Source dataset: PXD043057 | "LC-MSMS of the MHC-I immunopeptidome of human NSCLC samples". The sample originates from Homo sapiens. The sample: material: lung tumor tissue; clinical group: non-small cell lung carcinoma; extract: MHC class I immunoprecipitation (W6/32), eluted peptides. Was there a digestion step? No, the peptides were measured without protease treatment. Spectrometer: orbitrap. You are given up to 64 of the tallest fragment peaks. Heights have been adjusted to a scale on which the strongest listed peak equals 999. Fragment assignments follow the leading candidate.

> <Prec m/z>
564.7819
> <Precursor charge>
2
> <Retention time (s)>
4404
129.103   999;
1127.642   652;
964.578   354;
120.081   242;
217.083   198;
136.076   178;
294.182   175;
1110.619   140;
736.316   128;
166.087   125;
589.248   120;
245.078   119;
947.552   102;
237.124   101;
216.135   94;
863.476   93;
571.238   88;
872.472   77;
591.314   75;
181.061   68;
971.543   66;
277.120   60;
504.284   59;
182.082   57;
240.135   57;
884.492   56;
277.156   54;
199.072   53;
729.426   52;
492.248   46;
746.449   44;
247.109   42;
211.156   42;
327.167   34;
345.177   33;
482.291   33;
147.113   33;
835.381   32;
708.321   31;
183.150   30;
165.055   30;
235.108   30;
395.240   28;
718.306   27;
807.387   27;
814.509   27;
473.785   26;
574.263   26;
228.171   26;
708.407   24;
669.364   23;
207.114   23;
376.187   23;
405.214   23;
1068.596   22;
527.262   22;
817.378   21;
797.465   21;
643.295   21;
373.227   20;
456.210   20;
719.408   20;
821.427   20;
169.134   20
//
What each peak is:
166.087 → y1 +F
294.182 → y2 +K
669.364 → y5 +EFV
797.465 → y6 +K
884.492 → y7 +S
245.078 → b2 +DE
589.248 → b5 +SKE
736.316 → b6 +F
835.381 → b7 +V
277.156 → y2-NH3
571.238 → b5-H2O
718.306 → b6-H2O
817.378 → b7-H2O
217.083 → a2
708.321 → a6
807.387 → a7
327.167 → internal ESK-H2O
345.177 → internal ESK
376.187 → internal EFV
405.214 → internal KEF
492.248 → internal SKEF
504.284 → internal KEFV
120.081 → Imm-F
Sequence: DESKEFVKF, probability 99%
Molecular formula: C52H77N11O17 | Share of listed intensity explained: 30% | Bond coverage: 7 of 8 | Taxon: Homo sapiens | Precursor neutral mass: 1127.549 Da | Order not shown by the fragments: D1-E2